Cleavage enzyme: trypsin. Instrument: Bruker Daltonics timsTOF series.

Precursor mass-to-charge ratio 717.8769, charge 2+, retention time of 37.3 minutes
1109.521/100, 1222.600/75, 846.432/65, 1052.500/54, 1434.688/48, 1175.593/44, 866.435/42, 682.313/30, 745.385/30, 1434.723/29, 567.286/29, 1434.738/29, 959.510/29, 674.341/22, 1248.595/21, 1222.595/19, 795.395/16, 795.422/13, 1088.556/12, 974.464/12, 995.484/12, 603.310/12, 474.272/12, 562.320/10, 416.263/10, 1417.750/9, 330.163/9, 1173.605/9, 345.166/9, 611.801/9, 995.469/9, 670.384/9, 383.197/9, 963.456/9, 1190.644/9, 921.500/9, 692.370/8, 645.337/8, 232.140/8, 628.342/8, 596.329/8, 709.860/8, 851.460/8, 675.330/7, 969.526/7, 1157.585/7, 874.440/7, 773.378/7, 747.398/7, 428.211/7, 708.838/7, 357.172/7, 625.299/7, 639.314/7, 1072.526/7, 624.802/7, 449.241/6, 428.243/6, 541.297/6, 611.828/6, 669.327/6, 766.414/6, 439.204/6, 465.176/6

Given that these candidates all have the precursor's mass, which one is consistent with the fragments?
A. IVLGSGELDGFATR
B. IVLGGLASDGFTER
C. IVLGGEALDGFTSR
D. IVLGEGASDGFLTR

C
The matched b and y ions number 5 for A, 5 for B, 10 for C and 6 for D.

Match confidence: near certain
What each peak is: 1109.521: y(11); 1222.600: y(12); 1052.500: y(10); 866.435: y(8); 682.313: y(6); 567.286: y(5); 795.395: y(7); 995.484: y(9); 1173.605: b(12); 611.801: y(12)^2; 357.172: internal-LGGE
Likely interfering peptide: FLSELTAAEGLER, charge 2, m/z 718.37; its peaks: 603.310: y(5); 674.341: y(6); 745.385: y(7); 846.432: y(8); 959.510: y(9); 1088.556: y(10); 1175.593: y(11)